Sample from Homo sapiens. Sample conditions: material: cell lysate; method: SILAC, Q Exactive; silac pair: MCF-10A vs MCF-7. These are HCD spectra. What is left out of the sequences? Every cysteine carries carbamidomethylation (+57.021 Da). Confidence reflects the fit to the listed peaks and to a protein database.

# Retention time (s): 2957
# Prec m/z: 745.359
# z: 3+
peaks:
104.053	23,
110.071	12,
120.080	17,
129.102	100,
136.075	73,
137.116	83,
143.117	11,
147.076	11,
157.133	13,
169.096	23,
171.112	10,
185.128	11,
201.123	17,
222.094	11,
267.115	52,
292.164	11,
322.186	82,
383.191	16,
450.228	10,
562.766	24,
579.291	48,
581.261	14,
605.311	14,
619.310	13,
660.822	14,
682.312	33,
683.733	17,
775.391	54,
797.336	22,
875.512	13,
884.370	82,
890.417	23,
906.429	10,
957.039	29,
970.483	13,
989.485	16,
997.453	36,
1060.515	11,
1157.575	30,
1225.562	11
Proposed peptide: MYKTDLEKDIISDTSGDFR
Confidence: near certain, 99%
Calculated monoisotopic mass: 2233.0573 Da; Intensity explained: 50%; Measured neutral mass: 2233.055 Da
Assigned peaks:
104.053,Imm-M
120.080,Imm-F
136.075,Imm-Y
201.123,IS internal
267.115,a2
292.164,YK internal
322.186,y2
562.766,b9²⁺
581.261,y5
619.310,b10²⁺
682.312,y6
797.336,y7
884.370,y8
890.417,b16-H2O²⁺
906.429,y16²⁺
970.483,y17²⁺
997.453,y9
1225.562,y11